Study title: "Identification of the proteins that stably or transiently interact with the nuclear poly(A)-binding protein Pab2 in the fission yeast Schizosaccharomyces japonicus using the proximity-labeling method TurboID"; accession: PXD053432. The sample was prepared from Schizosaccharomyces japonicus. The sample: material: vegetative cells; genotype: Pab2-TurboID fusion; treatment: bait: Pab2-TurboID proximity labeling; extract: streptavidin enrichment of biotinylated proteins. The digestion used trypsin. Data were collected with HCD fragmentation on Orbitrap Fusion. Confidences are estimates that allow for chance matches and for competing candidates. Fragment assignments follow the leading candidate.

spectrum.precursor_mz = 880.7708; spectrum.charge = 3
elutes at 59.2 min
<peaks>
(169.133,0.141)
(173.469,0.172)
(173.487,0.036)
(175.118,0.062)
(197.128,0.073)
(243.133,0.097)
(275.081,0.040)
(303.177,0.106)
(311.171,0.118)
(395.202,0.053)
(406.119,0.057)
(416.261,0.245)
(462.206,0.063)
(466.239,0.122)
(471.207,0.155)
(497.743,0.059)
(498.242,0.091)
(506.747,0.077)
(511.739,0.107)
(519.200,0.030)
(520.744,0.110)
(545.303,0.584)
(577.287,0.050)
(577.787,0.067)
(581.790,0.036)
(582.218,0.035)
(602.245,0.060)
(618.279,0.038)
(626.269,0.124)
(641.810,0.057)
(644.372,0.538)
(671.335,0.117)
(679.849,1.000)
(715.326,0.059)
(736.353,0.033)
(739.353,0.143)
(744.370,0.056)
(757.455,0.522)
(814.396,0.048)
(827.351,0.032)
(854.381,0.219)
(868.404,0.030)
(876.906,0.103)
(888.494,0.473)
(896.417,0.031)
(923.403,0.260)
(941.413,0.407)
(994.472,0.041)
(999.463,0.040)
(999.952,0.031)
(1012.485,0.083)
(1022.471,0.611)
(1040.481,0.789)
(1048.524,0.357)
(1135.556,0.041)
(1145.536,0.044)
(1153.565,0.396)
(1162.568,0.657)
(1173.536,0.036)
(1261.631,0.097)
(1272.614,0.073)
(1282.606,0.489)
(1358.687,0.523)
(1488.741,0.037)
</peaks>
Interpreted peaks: {"175.118": "y1", "303.177": "y2", "416.261": "y3", "545.303": "y4", "644.372": "y5", "757.455": "y6", "888.494": "y7", "1048.524": "y8", "1162.568": "y9", "581.790": "y9^2", "1261.631": "y10", "1358.687": "y11", "679.849": "y11^2", "744.370": "y12^2", "395.202": "b4", "466.239": "b5", "626.269": "b6", "739.353": "b7", "854.381": "b8", "941.413": "b9", "471.207": "b9^2", "1040.481": "b10", "520.744": "b10^2", "1153.565": "b11", "577.287": "b11^2", "1282.606": "b12", "641.810": "b12^2", "876.906": "b16^2", "1145.536": "y9-NH3", "671.335": "y11-NH3^2", "923.403": "b9-H2O", "462.206": "b9-H2O^2", "1022.471": "b10-H2O", "511.739": "b10-H2O^2", "1135.556": "b11-H2O", "1012.485": "a10", "169.133": "int PV-CO", "197.128": "int PV", "243.133": "int IE", "275.081": "int NC[Carbamidomethyl]", "311.171": "int PVN", "406.119": "int NC[Carbamidomethyl]M", "519.200": "int NC[Carbamidomethyl]ML", "602.245": "int PVNC[Carbamidomethyl]M", "715.326": "int PVNC[Carbamidomethyl]ML", "577.787": "b11^2 isotope"}
Proposed sequence: GSIHAC[Carbamidomethyl]LDSVIEPVNC[Carbamidomethyl]MLVELQR
How sure: 99%
Lower-ranked matches: none in contention
PTMs: carbamidomethylation on C6 and carbamidomethylation on C16 | Chemical formula: C111H186N32O36S3 | Monoisotopic mass: 2639.2870 Da | Mass error: +1.4 ppm | Matched intensity: 92% | Backbone bonds with an ion: 19 of 22 | Source protein: Reticulon-like protein (rtn1, B6JZ25) | Residues: 305-327 | Protein's organism: Schizosaccharomyces japonicus